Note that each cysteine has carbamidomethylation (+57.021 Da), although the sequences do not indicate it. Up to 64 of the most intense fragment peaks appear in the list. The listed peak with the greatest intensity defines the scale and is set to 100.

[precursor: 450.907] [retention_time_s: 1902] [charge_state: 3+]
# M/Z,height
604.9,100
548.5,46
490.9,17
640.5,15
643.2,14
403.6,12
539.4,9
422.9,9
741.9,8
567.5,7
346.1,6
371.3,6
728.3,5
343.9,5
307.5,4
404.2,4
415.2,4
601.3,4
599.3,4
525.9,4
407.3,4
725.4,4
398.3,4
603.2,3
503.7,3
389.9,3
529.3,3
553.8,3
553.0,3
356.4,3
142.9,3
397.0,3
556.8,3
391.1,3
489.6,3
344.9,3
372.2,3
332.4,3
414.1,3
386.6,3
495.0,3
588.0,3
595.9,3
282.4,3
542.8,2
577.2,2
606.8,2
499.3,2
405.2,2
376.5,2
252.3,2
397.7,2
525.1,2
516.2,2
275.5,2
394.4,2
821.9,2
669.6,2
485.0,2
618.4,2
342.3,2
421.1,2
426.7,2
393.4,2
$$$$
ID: AALDFSDAREKK (prob. 98%)
Calculated mass: 1349.6939 Da; Matched intensity: 49%; Protein's organism: Mus musculus
Ion assignments: 142.9 b_2; 403.6 y_10+++; 404.2 y_3; 490.9 y_8++; 548.5 y_9++; 604.9 y_10++; 640.5 y_11++

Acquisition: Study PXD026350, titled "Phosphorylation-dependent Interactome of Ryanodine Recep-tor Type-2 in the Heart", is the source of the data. The biological source of the sample is Mus musculus. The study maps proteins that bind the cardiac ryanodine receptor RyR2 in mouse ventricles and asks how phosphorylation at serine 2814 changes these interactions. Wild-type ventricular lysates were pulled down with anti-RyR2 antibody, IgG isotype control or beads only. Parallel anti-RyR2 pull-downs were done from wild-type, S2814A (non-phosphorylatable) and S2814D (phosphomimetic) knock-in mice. Recorded for this sample: material: heart ventricle lysate. Cleaved with trypsin. Acquisition: CID on LTQ Orbitrap Discovery. Fragment m/z values are accurate only to about 0.5.